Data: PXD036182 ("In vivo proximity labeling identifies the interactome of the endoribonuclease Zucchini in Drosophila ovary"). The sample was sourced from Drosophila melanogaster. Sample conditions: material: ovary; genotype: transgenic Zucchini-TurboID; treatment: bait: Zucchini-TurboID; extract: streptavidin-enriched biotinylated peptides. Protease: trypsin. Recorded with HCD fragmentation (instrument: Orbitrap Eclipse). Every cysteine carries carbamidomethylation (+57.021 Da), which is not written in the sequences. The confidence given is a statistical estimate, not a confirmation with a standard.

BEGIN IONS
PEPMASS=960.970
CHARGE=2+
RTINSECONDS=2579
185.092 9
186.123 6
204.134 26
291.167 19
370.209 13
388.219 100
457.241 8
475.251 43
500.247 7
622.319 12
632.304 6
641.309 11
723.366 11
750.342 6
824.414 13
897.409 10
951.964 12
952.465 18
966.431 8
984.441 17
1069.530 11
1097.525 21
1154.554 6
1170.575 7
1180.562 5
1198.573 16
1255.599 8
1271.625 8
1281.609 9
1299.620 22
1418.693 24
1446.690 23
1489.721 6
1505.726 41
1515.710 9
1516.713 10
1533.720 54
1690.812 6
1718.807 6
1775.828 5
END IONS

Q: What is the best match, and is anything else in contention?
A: [Acetyl]-ATERYSFSLTTFSPSGK
ID confidence: firm

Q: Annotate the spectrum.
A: 185.092 = int(SP); 186.123 = y2-H2O; 204.134 = y2; 291.167 = y3; 370.209 = y4-H2O; 388.219 = y4; 457.241 = y5-H2O; 475.251 = y5; 500.247 = b4; 622.319 = y6; 641.309 = b11-H2O 2+; 723.366 = y7; 750.342 = b6; 824.414 = y8; 897.409 = b7; 951.964 = prec-H2O 2+; 952.465 = prec-NH3 2+; 966.431 = b8-H2O; 984.441 = b8; 1069.530 = a9; 1097.525 = b9; 1170.575 = a10; 1180.562 = b10-H2O; 1198.573 = b10; 1271.625 = a11; 1281.609 = b11-H2O; 1299.620 = b11; 1418.693 = a12; 1446.690 = b12; 1505.726 = a13; 1515.710 = b13-H2O; 1516.713 = b13-H2O iso1; 1533.720 = b13

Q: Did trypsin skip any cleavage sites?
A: missed=1; after R4.

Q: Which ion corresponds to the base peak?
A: The peak at m/z 388.219 is assigned to y4, which represents the last 4 residues (PSGK), charge 1+.

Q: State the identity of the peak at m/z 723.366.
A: The ion observed at m/z 723.366 is y7. It represents the last 7 residues (TFSPSGK), charge 1+.

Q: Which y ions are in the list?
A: y2, y3, y4, y5, y6, y7 and y8.